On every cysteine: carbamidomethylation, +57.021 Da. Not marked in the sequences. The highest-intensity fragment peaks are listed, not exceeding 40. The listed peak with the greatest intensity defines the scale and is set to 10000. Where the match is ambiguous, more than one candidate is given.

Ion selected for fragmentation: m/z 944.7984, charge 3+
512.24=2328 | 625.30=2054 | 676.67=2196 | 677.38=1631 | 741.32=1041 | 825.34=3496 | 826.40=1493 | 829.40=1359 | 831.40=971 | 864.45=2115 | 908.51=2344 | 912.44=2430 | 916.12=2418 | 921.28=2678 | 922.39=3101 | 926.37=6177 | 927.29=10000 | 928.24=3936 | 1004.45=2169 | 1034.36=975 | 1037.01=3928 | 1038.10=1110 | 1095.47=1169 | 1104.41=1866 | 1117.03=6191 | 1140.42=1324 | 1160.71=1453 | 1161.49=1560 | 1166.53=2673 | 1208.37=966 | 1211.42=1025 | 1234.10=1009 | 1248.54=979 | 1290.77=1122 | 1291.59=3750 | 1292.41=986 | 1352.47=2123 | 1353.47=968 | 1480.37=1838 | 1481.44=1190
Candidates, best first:
1. SYSYVCGISSK(+4.03)DEPDWESLIFLAR(+6.02): confident, 99%
Formula: C121[13C]6H184[2H]4N30O41S | Mass error: +0.4 ppm | Source protein: GMP synthase [glutamine-hydrolyzing] (GMPS, P49915) | Residues: 525-548 | Protein's organism: Homo sapiens | Order not fixed by the main ion series: S1-Y2, G7-S9, S10-E13, P14-D15, W16-E17, S18-L19, F21-R24
Peak assignments:
- 512.24: y4
- 625.30: y5
- 676.67: b12^2+ or y11^2+
- 741.32: y12^2+ or b13^2+
- 825.34: y7
- 826.40: y7 13C
- 908.51: y15^2+
- 1004.45: b17^2+
- 1037.01: y18^2+
- 1095.47: b19-18^2+
- 1104.41: b10 or b19^2+
- 1117.03: y19^2+
- 1140.42: y9
- 1161.49: b20^2+
- 1166.53: y20^2+
- 1208.37: a11
- 1248.54: y21^2+
- 1291.59: y22^2+
- 1352.47: y11
- 1353.47: y11 13C
- 1480.37: b13
- 1481.44: b13 13C

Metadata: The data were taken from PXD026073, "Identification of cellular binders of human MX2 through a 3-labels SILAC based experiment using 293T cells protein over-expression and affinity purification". Sample organism: Homo sapiens. SILAC-labelled 293T cells transfected with tagged constructs; streptavidin affinity purification; pooled samples on SDS-PAGE, in-gel trypsin digestion; nanoLC C18 reversed phase, Orbitrap Velos Pro, data-dependent Top20 CID. Conditions of this sample: strain: 293T; material: cell lysate; extract: streptavidin affinity purification. Digestion protease: trypsin. Acquired on LTQ Orbitrap Velos. Fragment tolerance: 0.5 m/z.